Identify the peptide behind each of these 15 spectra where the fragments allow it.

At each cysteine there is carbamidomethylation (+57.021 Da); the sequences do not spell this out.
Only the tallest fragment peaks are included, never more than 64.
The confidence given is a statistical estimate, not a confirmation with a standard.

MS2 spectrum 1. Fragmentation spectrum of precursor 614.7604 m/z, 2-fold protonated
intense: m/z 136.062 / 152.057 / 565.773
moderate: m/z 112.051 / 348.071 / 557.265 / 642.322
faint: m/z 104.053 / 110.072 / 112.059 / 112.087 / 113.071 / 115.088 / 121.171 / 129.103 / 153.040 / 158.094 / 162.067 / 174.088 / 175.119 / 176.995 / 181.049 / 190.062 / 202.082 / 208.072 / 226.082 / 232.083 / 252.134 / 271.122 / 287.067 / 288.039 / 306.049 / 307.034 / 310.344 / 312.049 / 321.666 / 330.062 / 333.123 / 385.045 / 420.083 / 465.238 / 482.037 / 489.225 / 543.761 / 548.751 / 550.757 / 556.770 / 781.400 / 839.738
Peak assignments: 175.12: y1, 202.08: b2, 333.12: b3, 489.23: b4, 158.09: y1-NH3, 642.32: y6-H3PO4, 321.67: y6-H3PO4++, 465.24: y8-H3PO4++, 174.09: a2, 565.77: precursor-H3PO4++, 104.05: immonium M, 112.09: immonium R-NH3
First choice: NSMRPATES[Phospho]R [55%]; NSMRPAT[Phospho]ESR [35%]
The site of the modification is ambiguous.
Protein: Translation initiation factor 4B (NCU00457, Q7RXY7); Taxon: Neurospora crassa; Measured neutral mass: 1227.506 Da

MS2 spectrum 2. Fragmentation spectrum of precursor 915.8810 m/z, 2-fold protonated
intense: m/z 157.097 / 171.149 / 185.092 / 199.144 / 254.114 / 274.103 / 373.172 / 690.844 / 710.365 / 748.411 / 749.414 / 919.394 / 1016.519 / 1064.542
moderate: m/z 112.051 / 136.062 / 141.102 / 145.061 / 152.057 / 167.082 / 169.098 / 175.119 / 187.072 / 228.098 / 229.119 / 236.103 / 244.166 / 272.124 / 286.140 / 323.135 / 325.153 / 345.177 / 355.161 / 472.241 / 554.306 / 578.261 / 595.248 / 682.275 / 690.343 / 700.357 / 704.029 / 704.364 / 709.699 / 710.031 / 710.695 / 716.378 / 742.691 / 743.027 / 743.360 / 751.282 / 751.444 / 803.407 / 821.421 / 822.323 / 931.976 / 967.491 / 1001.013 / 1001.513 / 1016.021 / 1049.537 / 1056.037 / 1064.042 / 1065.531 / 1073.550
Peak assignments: 244.17: y2, 595.25: y5, 199.14: b2, 472.24: b5, 700.36: b7, 919.39: y9-H3PO4, 171.15: a2
First choice: VVSGEVENPASS[Phospho]PSS[Phospho]PK [45%]; VVSGEVENPAS[Phospho]SPSS[Phospho]PK [35%]; VVSGEVENPASS[Phospho]PS[Phospho]SPK [5%]
The site of the modification is ambiguous.
Protein: Involucrin repeat protein (NCU02793, V5IRA6); Taxon: Neurospora crassa; Measured neutral mass: 1829.747 Da

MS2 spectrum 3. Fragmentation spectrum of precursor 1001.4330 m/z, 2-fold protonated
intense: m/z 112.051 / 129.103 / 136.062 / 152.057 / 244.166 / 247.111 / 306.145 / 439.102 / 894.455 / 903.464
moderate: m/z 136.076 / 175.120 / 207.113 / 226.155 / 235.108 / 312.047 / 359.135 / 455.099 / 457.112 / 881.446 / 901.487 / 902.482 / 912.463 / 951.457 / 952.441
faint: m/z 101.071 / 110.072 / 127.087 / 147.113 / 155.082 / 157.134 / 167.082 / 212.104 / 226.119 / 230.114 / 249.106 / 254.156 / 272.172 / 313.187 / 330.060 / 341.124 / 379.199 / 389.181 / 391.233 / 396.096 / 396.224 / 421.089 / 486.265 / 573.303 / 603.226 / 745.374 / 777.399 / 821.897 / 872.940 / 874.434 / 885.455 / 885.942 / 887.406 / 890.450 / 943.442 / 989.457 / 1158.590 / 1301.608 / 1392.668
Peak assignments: 147.11: y1, 244.17: y2, 235.11: b2, 306.15: b3, 901.49: b8, 129.10: y1-H2O, 226.16: y2-H2O, 313.19: y3-H3PO4, 207.11: a2, 952.44: precursor-H3PO4++, 101.07: immonium Q, 110.07: immonium H, 136.08: immonium Y
First choice: YAAITQPRPHS[Phospho]GMTS[Phospho]PK [65%]; YAAIT[Phospho]QPRPHSGMTS[Phospho]PK [15%]; YAAITQPRPHSGMT[Phospho]S[Phospho]PK [15%]
The site of the modification is ambiguous.
Protein: Phosphatidylinositol 4-kinase (NCU04355, Q7RW65); Taxon: Neurospora crassa; Measured neutral mass: 2000.851 Da

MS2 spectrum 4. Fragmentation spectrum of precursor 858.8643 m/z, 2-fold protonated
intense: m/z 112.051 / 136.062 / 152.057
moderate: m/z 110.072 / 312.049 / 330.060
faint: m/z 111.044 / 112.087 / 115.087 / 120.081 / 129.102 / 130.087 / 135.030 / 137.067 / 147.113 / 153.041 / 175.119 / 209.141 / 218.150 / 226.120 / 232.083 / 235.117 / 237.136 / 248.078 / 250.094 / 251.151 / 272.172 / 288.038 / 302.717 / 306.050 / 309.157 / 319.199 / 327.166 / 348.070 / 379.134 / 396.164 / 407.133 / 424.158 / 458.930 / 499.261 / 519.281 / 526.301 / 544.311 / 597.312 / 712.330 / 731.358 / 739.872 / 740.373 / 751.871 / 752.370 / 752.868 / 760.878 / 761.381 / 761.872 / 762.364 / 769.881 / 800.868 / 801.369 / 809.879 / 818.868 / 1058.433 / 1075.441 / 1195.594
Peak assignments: 147.11: y1, 218.15: y2, 319.20: y3, 544.31: y5, 424.16: b4, 129.10: y1-H2O, 130.09: y1-NH3, 526.30: y5-H2O, 1195.59: y11-H3PO4, 407.13: b4-NH3, 1075.44: b10-H3PO4, 396.16: a4, 809.88: precursor-H3PO4++, 110.07: immonium H
First choice: NGDHPLNS[Phospho]EEPQTAK [90%]
Elemental formula: C67H106N21O30P; Precursor mass error: -0.7 ppm; Share of listed intensity explained: 15%; Protein: Heterochromatin protein 1 (hpo, Q1K612); Taxon: Neurospora crassa; Measured neutral mass: 1715.714 Da

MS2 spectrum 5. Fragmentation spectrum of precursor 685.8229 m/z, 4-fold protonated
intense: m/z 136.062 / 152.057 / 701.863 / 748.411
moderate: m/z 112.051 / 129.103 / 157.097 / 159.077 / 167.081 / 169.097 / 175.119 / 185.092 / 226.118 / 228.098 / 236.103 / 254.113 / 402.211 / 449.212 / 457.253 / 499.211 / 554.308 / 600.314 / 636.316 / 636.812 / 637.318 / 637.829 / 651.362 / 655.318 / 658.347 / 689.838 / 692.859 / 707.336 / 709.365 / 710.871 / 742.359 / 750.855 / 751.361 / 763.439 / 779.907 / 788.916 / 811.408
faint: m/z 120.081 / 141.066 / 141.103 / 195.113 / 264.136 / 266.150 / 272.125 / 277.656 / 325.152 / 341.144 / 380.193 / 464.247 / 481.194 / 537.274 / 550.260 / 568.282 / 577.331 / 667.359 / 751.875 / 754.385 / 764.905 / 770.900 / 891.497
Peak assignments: 175.12: y1, 457.25: y5, 554.31: y6, 277.66: y6++, 651.36: y7, 748.41: y8, 550.26: y11++, 707.34: y14++, 750.86: y15++, 159.08: b2, 537.27: y6-NH3, 655.32: y13-NH3++, 658.35: y14-H3PO4++, 701.86: y15-H3PO4++, 779.91: y17-H3PO4++, 141.07: b2-H2O, 228.10: b3-H2O, 325.15: b4-H2O, 499.21: b6-H2O, 129.10: int(GV-CO), 141.10: int(PA-CO), 157.10: int(GV), 167.08: int(SP-H2O), 169.10: int(PA), 185.09: int(SP), 195.11: int(PP), 226.12: int(PAG), 254.11: int(SSP-H2O), 266.15: int(PPA), 272.13: int(SSP), 380.19: int(PPAGG), 402.21: int(SSAR), 751.36: y15++ isotope
First choice: ASSPSSPPAGGSTGVSSARPSS[Phospho]PPPPGGAR [60%]; ASSPSSPPAGGSTGVSSARPS[Phospho]SPPPPGGAR [15%]; ASSPSSPPAGGSTGVSS[Phospho]ARPSSPPPPGGAR [10%]
The site of the modification is ambiguous.
Protein: Uncharacterized protein (NCU08379, Q7SGN7); Taxon: Neurospora crassa; Measured neutral mass: 2739.262 Da

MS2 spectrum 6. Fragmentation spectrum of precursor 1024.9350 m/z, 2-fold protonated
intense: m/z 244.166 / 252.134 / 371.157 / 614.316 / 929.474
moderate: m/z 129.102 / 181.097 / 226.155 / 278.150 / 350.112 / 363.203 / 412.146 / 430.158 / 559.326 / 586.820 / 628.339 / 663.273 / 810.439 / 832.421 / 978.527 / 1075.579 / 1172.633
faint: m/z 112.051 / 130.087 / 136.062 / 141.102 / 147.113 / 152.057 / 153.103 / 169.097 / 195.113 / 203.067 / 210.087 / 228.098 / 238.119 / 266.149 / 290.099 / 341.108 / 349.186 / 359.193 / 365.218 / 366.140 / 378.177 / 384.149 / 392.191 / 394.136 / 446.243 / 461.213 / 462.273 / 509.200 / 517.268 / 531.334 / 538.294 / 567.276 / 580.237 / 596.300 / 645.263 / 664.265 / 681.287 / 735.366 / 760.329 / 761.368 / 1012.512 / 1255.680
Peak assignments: 147.11: y1, 244.17: y2, 359.19: y3, 517.27: y5, 614.32: y6, 810.44: y8, 978.53: y10, 1075.58: y11, 538.29: y11++, 1172.63: y12, 586.82: y12++, 761.37: y15++, 203.07: b2, 290.10: b3, 129.10: y1-H2O, 130.09: y1-NH3, 226.16: y2-H2O, 596.30: y6-H2O, 1255.68: y13-H3PO4, 628.34: y13-H3PO4++, 430.16: b5-H3PO4, 141.10: int(AP-CO), 169.10: int(AP), 195.11: int(PP), 266.15: int(PPA), 350.11: int(PAT[Phospho]), 363.20: int(PPPA), 365.22: int(PAPV), 371.16: int(PSAD), 462.27: int(PPAPV), 559.33: int(PPPAPV), 567.28: int(PVPSAD)
First choice: SDSS[Phospho]APAT[Phospho]PPPAPVPSADPK [95%]
Elemental formula: C82H131N21O36P2; Precursor mass error: +0.7 ppm; Share of listed intensity explained: 61%; Protein: Cyclin-dependent protein kinase complex component (NCU08772, Q1K4U8); Taxon: Neurospora crassa; Measured neutral mass: 2047.855 Da

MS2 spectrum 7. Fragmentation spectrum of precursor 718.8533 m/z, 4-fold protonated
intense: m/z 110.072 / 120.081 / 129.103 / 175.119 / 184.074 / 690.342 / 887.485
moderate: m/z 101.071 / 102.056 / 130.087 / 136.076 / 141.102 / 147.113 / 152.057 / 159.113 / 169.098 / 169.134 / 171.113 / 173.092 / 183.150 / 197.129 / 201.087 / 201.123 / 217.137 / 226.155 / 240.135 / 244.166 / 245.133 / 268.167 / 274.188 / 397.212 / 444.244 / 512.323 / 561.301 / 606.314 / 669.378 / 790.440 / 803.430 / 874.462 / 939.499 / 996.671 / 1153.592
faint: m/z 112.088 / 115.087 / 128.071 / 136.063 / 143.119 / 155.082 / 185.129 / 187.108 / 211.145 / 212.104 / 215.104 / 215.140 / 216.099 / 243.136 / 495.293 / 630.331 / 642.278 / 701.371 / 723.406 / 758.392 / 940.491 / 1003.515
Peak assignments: 175.12: y1, 274.19: y2, 561.30: y5, 690.34: y6, 803.43: y7, 874.46: y8, 1003.52: y9, 630.33: y11++, 226.16: b2, 887.49: b8-H2O, 444.24: b8-H2O++, 758.39: b13-H3PO4++, 268.17: int(PVA), 101.07: immonium Q, 102.06: immonium E, 112.09: immonium R-NH3
First choice: KPVAEPWPRQS[Phospho]QEKQEALESAEVR [90%]
Elemental formula: C121H195N36O43P; Precursor mass error: -2.6 ppm; Share of listed intensity explained: 28%; Protein: PhoD-like phosphatase domain-containing protein (NCU03220, V5IQP6); Taxon: Neurospora crassa; Measured neutral mass: 2871.384 Da

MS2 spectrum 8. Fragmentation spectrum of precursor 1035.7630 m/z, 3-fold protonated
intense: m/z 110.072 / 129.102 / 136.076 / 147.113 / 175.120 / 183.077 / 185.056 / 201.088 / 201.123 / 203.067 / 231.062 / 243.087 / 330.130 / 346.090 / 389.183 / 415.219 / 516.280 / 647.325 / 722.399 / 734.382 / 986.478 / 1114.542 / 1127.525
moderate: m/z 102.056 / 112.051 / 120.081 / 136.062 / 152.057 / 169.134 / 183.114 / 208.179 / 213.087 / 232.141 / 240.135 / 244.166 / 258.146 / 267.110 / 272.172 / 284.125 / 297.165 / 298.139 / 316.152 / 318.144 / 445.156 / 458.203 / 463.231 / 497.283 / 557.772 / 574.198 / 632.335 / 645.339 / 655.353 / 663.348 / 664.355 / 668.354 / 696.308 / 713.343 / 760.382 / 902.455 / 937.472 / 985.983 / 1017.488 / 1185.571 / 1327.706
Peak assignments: 147.11: y1, 632.34: y5, 760.38: y6, 902.46: y8, 1017.49: y9, 1114.54: y10, 557.77: y10++, 1185.57: y11, 231.06: b2, 346.09: b3, 129.10: y1-H2O, 258.15: y2-H2O, 203.07: a2, 284.13: int(APD), 463.23: int(PVHE), 102.06: immonium E, 110.07: immonium H
First choice: DDDDSESADEVPVHES[Phospho]LAPDAAQNEIEK [55%]; DDDDSES[Phospho]ADEVPVHESLAPDAAQNEIEK [20%]; DDDDS[Phospho]ESADEVPVHESLAPDAAQNEIEK [15%]
The site of the modification is ambiguous.
Protein: Nucleolar protein 12 (nop-12, Q7S2L7); Taxon: Neurospora crassa; Measured neutral mass: 3104.267 Da

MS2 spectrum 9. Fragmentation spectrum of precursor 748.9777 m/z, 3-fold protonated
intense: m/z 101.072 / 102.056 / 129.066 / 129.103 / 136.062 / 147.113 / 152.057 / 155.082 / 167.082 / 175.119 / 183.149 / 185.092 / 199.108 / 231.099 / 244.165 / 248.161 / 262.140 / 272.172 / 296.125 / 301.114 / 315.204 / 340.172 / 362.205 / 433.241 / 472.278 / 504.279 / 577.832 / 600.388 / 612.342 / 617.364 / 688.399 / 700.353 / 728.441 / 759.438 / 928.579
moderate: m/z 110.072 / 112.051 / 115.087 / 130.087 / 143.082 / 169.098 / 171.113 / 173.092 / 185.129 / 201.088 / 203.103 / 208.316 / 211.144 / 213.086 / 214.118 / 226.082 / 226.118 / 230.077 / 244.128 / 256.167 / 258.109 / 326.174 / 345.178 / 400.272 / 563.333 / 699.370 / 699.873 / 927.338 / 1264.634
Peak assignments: 147.11: y1, 248.16: y2, 362.21: y3, 433.24: y4, 504.28: y5, 617.36: y6, 688.40: y7, 759.44: y8, 129.07: b2, 258.11: b3, 129.10: y1-H2O, 130.09: y1-NH3, 345.18: y3-NH3, 173.09: y3-NH3++, 244.13: y5-NH3++, 101.07: a2, 256.17: int(AAI), 102.06: immonium E
First choice: GAEGDEEGGSDTAT[Phospho]EAAIAANTK [50%]; GAEGDEEGGSDT[Phospho]ATEAAIAANTK [25%]; GAEGDEEGGS[Phospho]DTATEAAIAANTK [10%]
The site of the modification is ambiguous.
Protein: Hormone-sensitive lipase (NCU06809, Q7RV33); Taxon: Neurospora crassa; Measured neutral mass: 2243.911 Da

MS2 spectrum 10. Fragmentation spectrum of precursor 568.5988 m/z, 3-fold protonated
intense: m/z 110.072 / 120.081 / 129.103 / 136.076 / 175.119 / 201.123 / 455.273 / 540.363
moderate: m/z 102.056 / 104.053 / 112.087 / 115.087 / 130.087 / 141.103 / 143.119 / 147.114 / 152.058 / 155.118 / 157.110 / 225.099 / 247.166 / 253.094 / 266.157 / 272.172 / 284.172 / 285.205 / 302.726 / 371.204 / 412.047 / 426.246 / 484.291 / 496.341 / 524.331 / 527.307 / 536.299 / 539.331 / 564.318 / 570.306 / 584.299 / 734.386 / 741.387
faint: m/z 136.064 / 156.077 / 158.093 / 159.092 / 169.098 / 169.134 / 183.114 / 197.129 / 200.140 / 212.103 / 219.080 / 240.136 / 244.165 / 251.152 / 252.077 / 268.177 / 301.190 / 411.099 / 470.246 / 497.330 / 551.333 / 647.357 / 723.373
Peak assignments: no assignments
First choice: no peptide assigned
Measured neutral mass: 1702.775 Da

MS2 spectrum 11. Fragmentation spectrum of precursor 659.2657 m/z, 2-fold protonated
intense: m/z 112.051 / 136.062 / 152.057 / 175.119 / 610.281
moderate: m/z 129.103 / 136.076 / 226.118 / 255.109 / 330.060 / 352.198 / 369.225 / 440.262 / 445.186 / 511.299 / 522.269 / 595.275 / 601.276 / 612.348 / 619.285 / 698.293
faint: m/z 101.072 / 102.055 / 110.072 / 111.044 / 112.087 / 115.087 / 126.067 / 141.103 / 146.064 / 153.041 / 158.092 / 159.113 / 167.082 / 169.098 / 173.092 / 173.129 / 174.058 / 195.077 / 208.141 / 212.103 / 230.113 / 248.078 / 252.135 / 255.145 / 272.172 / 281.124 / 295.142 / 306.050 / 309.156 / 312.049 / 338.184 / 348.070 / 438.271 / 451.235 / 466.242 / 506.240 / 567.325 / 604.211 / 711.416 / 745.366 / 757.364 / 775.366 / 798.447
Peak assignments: 175.12: y1, 338.18: y2, 522.27: y4, 174.06: b1, 445.19: b3, 158.09: y1-NH3, 775.37: y7-H3PO4, 466.24: y8-H3PO4++, 698.29: b6-H3PO4, 146.06: a1, 610.28: precursor-H3PO4++, 112.09: immonium R-NH3, 136.08: immonium Y
First choice: [Acetyl]-MDRPSS[Phospho]PSYR [70%]; [Acetyl]-MDRPS[Phospho]SPSYR [30%]
The site of the modification is ambiguous.
Protein: Uncharacterized protein (NCU02362, Q7S4W4); Taxon: Neurospora crassa; Measured neutral mass: 1316.517 Da

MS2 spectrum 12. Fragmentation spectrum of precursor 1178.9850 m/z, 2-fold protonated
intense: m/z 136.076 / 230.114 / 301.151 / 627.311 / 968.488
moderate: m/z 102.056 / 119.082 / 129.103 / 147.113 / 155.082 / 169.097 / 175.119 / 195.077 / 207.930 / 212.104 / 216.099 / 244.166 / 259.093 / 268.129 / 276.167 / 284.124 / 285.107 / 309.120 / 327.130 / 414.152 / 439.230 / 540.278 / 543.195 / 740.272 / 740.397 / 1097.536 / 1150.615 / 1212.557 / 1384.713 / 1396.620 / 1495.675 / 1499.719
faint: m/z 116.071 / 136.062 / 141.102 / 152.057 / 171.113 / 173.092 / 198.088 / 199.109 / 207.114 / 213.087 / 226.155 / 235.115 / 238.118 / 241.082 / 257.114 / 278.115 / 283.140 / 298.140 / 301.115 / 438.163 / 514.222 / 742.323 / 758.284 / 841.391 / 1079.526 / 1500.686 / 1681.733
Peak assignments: 175.12: y1, 276.17: y2, 439.23: y3, 540.28: y4, 627.31: y5, 740.40: y6, 968.49: y8, 1097.54: y9, 1212.56: y10, 230.11: b2, 301.15: b3, 1079.53: y9-H2O, 1495.68: y13-H3PO4, 1681.73: y15-H3PO4, 212.10: b2-H2O, 213.09: b2-NH3, 283.14: b3-H2O, 284.12: b3-NH3, 278.12: int(YN), 301.12: int(NGE), 102.06: immonium E, 136.08: immonium Y
First choice: TQAYNGEVS[Phospho]DDEPMLSTYTR [99%]
Elemental formula: C95H146N25O41PS; Precursor mass error: -0.5 ppm; Share of listed intensity explained: 55%; Protein: MIT domain-containing protein (NCU05926, Q7S0P7); Taxon: Neurospora crassa; Measured neutral mass: 2355.955 Da

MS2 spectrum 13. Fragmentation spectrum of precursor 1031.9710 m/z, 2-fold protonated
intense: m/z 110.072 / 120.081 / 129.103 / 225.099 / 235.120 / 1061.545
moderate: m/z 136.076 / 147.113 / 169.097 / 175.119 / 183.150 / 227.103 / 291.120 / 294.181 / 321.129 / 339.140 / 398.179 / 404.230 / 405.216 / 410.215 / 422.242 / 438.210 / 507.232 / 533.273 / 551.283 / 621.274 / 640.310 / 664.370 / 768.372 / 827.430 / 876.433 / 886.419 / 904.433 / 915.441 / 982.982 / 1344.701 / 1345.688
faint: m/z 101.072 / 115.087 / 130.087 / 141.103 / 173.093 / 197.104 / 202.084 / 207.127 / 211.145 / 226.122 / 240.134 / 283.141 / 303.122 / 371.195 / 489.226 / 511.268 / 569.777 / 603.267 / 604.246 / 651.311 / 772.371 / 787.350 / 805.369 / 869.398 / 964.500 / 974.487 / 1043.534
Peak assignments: 147.11: y1, 294.18: y2, 422.24: y3, 551.28: y4, 664.37: y5, 827.43: y6, 964.50: y7, 1061.55: y8, 1344.70: y11, 225.10: b2, 339.14: b3, 438.21: b4, 129.10: y1-H2O, 130.09: y1-NH3, 404.23: y3-H2O, 405.22: y3-NH3, 533.27: y4-H2O, 1043.53: y8-H2O, 321.13: b3-H2O, 507.23: b5-H3PO4, 621.27: b6-H3PO4, 805.37: b8-H3PO4, 904.43: b9-H3PO4, 569.78: b11-H3PO4++, 651.31: b12-H3PO4++, 772.37: b14-H3PO4++, 197.10: a2, 410.22: a4, 982.98: precursor-H3PO4++, 202.08: int(SN), 235.12: int(PH), 371.20: int(LEQ), 511.27: int(PHYL), 640.31: int(PHYLE), 768.37: int(PHYLEQ), 101.07: immonium Q, 110.07: immonium H, 120.08: immonium F, 136.08: immonium Y
First choice: HSNVS[Phospho]NPSVPHYLEQFK [98%]
Elemental formula: C89H132N25O30P; Precursor mass error: -1.7 ppm; Share of listed intensity explained: 75%; Protein: STF2-like protein (NCU04314, Q7S7L2); Taxon: Neurospora crassa; Measured neutral mass: 2061.927 Da

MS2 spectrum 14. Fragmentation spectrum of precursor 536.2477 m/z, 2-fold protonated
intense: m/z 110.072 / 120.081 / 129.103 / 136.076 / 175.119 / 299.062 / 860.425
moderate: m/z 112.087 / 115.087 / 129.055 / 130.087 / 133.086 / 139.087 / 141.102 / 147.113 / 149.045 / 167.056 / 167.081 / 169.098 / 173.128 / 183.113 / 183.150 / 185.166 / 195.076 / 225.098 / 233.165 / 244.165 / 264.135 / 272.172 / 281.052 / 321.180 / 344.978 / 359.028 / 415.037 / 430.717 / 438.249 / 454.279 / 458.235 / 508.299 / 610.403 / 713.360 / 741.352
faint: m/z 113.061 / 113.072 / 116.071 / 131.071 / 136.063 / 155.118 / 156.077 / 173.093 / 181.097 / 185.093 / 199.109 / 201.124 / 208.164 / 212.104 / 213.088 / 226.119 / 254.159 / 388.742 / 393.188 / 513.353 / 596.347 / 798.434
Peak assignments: 147.11: y1, 321.18: y3, 458.24: y4, 129.10: y1-H2O, 130.09: y1-NH3, 713.36: y7-H3PO4, 860.43: y8-H3PO4, 430.72: y8-H3PO4++, 233.17: a2, 110.07: immonium H, 120.08: immonium F
First choice: IFSS[Phospho]VHSSK [55%]; IFS[Phospho]SVHSSK [40%]
The site of the modification is ambiguous.
Protein: Adenosine deaminase domain-containing protein (NCU04048, Q7RZG8); Taxon: Neurospora crassa; Measured neutral mass: 1070.481 Da

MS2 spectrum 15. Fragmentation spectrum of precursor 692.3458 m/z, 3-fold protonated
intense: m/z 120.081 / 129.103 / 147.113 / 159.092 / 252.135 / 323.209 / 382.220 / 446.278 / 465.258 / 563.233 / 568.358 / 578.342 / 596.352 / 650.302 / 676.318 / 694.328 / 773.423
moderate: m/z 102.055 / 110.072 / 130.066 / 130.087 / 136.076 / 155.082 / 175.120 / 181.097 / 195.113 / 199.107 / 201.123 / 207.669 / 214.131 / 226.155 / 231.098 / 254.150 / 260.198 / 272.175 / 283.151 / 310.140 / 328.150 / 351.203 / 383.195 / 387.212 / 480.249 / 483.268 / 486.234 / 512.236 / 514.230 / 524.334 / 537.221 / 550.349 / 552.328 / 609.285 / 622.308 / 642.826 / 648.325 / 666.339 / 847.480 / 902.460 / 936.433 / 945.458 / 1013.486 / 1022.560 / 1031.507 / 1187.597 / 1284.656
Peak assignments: 147.11: y1, 260.20: y2, 446.28: y3, 773.42: y6, 387.21: y6++, 902.46: y7, 1031.51: y8, 1187.60: y10, 1284.66: y11, 642.83: y11++, 214.13: b2, 694.33: b6, 945.46: b9, 129.10: y1-H2O, 130.09: y1-NH3, 1013.49: y8-H2O, 283.15: b3-H3PO4, 382.22: b4-H3PO4, 483.27: b5-H3PO4, 563.23: b5-H2O, 596.35: b6-H3PO4, 676.32: b6-H2O, 847.48: b9-H3PO4, 666.34: a6, 155.08: int(PG), 181.10: int(PT-H2O), 195.11: int(PP), 199.11: int(PT), 201.12: int(VT), 231.10: int(TE), 252.14: int(PPG), 254.15: int(PGV), 310.14: int(EPT-H2O), 328.15: int(EPT), 351.20: int(PPGV), 383.20: int(PGVE), 480.25: int(PPGVE), 512.24: int(PGVEE), 514.23: int(PTEW), 609.29: int(PPGVEE), 102.06: immonium E, 159.09: immonium W
First choice: RGS[Phospho]VTLPPGVEEPTEWLK [99%]
Elemental formula: C90H144N23O31P; Precursor mass error: +0.9 ppm; Share of listed intensity explained: 71%; Protein: SPX domain-containing protein (NCU01745, Q1K5R9); Taxon: Neurospora crassa; Measured neutral mass: 2074.016 Da

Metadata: Biological source: Neurospora crassa. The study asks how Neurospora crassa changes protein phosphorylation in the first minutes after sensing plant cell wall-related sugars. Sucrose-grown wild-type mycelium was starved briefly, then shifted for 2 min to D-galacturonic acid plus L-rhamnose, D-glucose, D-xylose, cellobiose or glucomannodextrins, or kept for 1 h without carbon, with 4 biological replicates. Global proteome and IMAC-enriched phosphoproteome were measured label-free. The sample was digested using trypsin. Acquisition instrument: Q Exactive.